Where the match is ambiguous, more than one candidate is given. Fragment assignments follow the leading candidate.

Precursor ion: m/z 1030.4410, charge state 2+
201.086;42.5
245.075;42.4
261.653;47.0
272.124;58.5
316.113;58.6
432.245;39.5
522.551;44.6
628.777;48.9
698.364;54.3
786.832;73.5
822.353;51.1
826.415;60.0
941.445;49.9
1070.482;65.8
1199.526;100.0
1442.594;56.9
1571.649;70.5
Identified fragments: b6 (698.364); b7 (826.415); b8 (941.445); b9 (1070.482); b10 (1199.526); b11++ (628.777); b14 (1571.649); internal EA (201.086); internal DE (245.075); internal EAA (272.124); internal EEG (316.113)
Hits:
* RLQNGEQDEEGADEAAEAAG: probable
Modified residues: none
Elemental formula: C80H126N26O38
Theoretical neutral mass: 2058.8726 Da
Intensity explained: 68%
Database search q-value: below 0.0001
Source protein: Guanylyl cyclase-activating protein 1 (GUCA1A, P43080)
Location: 182-201
Taxon: Homo sapiens
Neutral mass: 2058.867 Da

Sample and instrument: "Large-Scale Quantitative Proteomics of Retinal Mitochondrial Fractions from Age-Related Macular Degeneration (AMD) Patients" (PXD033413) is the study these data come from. Sample species: Homo sapiens. The sample: material: retinal pigment epithelium, organelle-enriched fraction; clinical group: early AMD (Minnesota Grading System stage 2). Enzymatic digestion was performed using trypsin. Acquired on Orbitrap Fusion Lumos.